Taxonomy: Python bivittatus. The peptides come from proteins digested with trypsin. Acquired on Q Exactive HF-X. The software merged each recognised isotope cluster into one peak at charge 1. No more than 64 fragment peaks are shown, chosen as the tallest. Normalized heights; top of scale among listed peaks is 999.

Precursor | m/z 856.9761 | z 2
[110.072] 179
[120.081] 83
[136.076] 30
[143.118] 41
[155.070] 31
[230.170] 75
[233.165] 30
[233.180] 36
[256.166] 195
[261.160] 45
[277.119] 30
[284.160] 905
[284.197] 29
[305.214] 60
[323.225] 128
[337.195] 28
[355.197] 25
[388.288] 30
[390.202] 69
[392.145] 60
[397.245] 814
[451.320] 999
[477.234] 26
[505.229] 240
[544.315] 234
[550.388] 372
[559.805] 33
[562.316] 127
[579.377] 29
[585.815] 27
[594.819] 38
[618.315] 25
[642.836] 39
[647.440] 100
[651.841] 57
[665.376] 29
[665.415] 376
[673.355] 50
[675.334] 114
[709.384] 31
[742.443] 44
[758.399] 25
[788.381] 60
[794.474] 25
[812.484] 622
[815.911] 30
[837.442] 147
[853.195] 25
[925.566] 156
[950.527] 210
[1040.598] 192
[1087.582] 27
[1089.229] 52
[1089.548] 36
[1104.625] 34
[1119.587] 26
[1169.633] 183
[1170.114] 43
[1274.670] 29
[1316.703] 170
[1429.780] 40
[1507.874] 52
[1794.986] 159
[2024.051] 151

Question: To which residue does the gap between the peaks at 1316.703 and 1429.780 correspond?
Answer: The gap comes to 113.077. The residue that fits is leucine or isoleucine (L/I), residue mass 113.084.

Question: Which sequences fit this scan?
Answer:
1. (ac)-AGILFEDIFDVK(tmtpro) | 0.99

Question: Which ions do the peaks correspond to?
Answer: imm(F) = 120.08, internal LF-CO = 233.17, a3 = 256.17, internal LF = 261.16, internal FE = 277.12, b3 = 284.16, internal GIL = 284.20, whole tag = 305.21, internal LFE = 390.20, internal FED = 392.15, b4 = 397.25, y1 = 451.32, internal LFED = 505.23, b5 = 544.32, y2 = 550.39, y3 = 665.42, b6 = 673.36, b7 = 788.38, y4-H2O = 794.47, y4 = 812.48, y5 = 925.57, y6 = 1040.60, y7 = 1169.63, y8 = 1316.70, y9 = 1429.78

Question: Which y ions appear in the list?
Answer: y1, y2, y3, y4, y5, y6, y7, y8 and y9.

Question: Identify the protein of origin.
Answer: DNA-directed RNA polymerases I, II, and III subunit RPABC3 (POLR2H, A0A9F2RAM4), residues 2 to 13.

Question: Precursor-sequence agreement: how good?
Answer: Calc. m/z 856.9751, error +1.1 ppm.

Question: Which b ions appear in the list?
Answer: b3, b4, b5, b6 and b7.